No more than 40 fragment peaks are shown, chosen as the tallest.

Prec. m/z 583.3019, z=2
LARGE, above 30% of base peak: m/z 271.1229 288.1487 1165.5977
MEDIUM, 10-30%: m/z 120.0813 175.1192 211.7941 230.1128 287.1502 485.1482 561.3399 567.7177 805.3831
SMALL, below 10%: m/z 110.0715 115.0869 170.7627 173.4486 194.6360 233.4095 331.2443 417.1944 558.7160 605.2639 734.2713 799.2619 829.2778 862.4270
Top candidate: FRGEN[Deamidated]TVVSR
Probability: 0.85
Competing matches: something unlisted, probability 0.15
Formula: C49H80N16O17 | Monoisotopic mass: 1164.5887 Da | Error: +0.4 ppm | Share of listed intensity explained: 37% | Bonds covered: 4 of 9 | Order not fixed by the main ion series: F1-R2, G3-N5, T6-V7, V8-S9
Marked peaks:
- F immonium, 120.08
- y1, 175.12
- b2-NH3, 287.15
- y5, 561.34
- b5, 605.26
- b7, 805.38
- y8, 862.43
- precursor, 1165.60

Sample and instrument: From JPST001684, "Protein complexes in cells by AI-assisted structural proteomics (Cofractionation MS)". organism=Bacillus subtilis subsp. subtilis str. 168. Sample details: strain: 168. Digestion protease: trypsin. Note that the instrument was Q Exactive.